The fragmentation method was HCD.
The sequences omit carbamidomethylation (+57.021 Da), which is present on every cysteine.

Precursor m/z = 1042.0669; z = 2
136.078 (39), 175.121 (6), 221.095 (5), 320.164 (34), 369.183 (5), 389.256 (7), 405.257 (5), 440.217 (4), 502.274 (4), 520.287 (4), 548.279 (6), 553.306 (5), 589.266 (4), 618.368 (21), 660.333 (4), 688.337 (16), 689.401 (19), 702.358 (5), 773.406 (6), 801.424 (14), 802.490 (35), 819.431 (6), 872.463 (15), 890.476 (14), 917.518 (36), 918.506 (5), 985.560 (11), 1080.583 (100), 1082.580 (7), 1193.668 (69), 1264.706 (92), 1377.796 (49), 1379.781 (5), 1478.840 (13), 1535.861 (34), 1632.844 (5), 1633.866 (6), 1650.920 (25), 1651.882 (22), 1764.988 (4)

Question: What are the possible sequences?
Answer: VGYLDGTLAIYDLATQTLR
Certainty: 0.99
Also possible: none close

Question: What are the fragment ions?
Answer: 136.078 (Imm-Y), 175.121 (y1), 221.095 (int GY), 320.164 (b3), 389.256 (y3), 520.287 (a5), 548.279 (b5), 618.368 (y5), 688.337 (b7-H2O), 689.401 (y6), 801.424 (b8-H2O), 802.490 (y7), 819.431 (b8), 872.463 (b9-H2O), 890.476 (b9), 917.518 (y8), 1080.583 (y9), 1193.668 (y10), 1264.706 (y11), 1377.796 (y12), 1478.840 (y13), 1535.861 (y14), 1633.866 (y15-NH3)

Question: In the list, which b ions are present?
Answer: b3, b5, b8 and b9.